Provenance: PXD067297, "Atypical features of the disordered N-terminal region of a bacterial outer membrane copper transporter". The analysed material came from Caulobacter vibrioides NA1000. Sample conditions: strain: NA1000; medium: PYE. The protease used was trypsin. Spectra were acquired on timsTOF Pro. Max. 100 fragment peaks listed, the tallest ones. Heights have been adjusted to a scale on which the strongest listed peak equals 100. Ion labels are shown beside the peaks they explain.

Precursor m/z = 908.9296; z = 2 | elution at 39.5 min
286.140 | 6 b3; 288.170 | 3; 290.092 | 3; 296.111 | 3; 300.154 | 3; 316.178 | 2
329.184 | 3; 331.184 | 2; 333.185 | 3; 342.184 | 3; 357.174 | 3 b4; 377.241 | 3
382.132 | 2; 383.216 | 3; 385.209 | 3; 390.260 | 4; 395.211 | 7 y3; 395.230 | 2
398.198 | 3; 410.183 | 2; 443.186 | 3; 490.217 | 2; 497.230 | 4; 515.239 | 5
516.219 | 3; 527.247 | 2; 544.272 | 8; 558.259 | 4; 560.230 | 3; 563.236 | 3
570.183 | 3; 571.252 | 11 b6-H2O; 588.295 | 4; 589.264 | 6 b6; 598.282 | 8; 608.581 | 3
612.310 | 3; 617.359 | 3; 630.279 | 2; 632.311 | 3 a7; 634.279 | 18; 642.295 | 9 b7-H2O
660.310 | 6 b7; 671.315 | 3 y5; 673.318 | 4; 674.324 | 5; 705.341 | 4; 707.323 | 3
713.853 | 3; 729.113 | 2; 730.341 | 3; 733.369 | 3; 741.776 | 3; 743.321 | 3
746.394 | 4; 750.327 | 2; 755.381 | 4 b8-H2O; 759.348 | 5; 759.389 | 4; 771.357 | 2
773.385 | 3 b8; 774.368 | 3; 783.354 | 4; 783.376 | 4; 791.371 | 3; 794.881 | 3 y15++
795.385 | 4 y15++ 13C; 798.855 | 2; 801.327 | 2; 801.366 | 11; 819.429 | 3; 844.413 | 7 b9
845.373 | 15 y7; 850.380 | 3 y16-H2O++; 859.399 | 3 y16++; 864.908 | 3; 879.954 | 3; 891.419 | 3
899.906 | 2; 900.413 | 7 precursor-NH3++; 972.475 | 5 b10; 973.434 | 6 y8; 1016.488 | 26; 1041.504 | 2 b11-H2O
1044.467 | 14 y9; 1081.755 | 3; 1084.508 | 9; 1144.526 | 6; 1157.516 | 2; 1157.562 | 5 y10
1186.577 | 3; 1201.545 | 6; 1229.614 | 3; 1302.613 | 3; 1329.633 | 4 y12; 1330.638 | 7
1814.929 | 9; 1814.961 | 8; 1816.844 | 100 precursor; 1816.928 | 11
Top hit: VEGAMTALAQSSFEGYR (near certain, 99%)
Formula: C78H121N21O27S; Calculated monoisotopic mass: 1815.8461 Da; Mass error: -0.8 ppm; Backbone bonds with an ion: 12 of 16; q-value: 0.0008; Protein: Phosphoenolpyruvate carboxylase (ppc, Q9A871); Location: 685-701; Organism: Caulobacter vibrioides; Neutral mass: 1815.845 Da; Residues whose order the peaks leave open: F13-E14, G15-R17